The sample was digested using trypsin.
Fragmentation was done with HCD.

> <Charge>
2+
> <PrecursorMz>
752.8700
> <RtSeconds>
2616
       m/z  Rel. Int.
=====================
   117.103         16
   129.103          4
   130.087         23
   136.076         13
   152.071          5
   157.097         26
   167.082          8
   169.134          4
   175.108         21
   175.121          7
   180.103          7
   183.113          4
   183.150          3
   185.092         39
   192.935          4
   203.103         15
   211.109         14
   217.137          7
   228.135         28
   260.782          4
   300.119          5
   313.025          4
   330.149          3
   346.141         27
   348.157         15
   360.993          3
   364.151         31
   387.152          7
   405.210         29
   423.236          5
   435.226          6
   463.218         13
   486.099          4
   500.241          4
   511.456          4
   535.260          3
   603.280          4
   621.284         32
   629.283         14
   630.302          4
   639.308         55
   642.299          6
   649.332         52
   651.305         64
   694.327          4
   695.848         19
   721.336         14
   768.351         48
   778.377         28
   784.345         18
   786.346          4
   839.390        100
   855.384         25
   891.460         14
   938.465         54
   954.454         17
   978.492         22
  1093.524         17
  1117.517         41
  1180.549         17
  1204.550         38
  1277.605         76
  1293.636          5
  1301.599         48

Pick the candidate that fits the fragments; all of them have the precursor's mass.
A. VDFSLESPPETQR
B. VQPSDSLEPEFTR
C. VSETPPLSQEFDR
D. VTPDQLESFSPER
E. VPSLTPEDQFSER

The peptide is VQPSDSLEPEFTR (B). The number of matched b and y ions is 2 for A, 11 for B, 2 for C, 1 for D and 1 for E.

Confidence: 99%
Ions assigned: 839.39 -> b(8)-NH3, 1277.61 -> y(11), 639.31 -> y(11)^2+, 649.33 -> y(5), 228.14 -> b(2), 778.38 -> y(6), 978.49 -> y(8), 1093.52 -> y(9), 1180.55 -> y(10), 891.46 -> y(7), 629.28 -> int. PSDSLE, 211.11 -> b(2)-NH3, 175.12 -> y(1), 387.15 -> int. PSDS, 300.12 -> int. PSD, 423.24 -> y(3), 694.33 -> y(12)-H2O^2+, 630.30 -> y(11)-H2O^2+